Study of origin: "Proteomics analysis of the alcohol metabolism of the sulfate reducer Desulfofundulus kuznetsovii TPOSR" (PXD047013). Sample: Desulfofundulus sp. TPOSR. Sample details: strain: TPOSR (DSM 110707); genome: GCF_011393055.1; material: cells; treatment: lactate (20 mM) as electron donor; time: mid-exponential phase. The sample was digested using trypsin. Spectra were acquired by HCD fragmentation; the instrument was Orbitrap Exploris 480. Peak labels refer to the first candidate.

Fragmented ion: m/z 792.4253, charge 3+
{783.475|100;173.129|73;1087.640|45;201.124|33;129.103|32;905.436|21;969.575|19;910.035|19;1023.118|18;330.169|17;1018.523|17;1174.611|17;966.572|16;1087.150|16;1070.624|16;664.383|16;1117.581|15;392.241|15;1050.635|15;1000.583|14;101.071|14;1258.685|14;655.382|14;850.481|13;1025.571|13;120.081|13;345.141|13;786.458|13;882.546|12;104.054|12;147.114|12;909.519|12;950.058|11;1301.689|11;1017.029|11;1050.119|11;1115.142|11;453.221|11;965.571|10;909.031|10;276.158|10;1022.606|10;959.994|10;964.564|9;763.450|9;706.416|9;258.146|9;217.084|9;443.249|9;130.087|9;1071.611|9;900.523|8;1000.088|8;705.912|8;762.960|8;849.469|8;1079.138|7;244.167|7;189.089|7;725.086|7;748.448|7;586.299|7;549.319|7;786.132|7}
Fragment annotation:
- 783.475: y7
- 392.241: y7++
- 882.546: y8 +V
- 969.575: y9 +S
- 1070.624: y10 +T
- 1258.685: y12 +GM
- 905.436: b8
- 453.221: b8++
- 1018.523: b9 +L
- 1117.581: b10 +V
- 1174.611: b11 +G
- 330.169: b5-NH3++
- 101.071: immonium Q
- 104.054: immonium M
- 120.081: immonium F
Call: MFRQLGGDLVGMTSVPEVVLAR
Estimated confidence: 0.90
Other possibilities: none in contention
Mods: none
Formula: C104H175N29O30S2
Calculated monoisotopic mass: 2374.2501 Da
Error: +1.7 ppm
Intensity explained: 32%
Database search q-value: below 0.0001
Observed mass: 2374.254 Da